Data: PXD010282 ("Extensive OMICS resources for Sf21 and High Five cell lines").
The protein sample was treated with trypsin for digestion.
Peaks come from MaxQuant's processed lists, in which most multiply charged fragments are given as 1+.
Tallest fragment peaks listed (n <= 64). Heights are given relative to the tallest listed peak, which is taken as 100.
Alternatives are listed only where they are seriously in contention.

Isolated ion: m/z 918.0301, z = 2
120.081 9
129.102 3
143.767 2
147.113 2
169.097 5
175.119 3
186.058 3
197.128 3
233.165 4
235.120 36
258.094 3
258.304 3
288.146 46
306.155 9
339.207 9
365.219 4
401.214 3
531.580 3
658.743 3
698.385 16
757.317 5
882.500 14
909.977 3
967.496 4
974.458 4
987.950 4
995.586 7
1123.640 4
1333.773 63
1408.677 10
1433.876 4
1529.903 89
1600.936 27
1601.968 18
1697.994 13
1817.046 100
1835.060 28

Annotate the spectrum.
175.119: y1, 401.214: y3, 698.385: y6, 882.500: y8, 995.586: y9, 1123.640: y10, 1333.773: y12, 1529.903: y14, 1600.936: y15, 1697.994: y16, 235.120: b2, 306.155: b3, 288.146: b3-H2O, 1835.060: precursor, 169.097: PA internal, 197.128: PV internal, 365.219: PAPV internal

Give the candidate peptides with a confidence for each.
HPAPVPLQIALPSLPER (high)

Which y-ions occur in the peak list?
y1, y3, y6, y8, y9, y10, y12, y14, y15 and y16.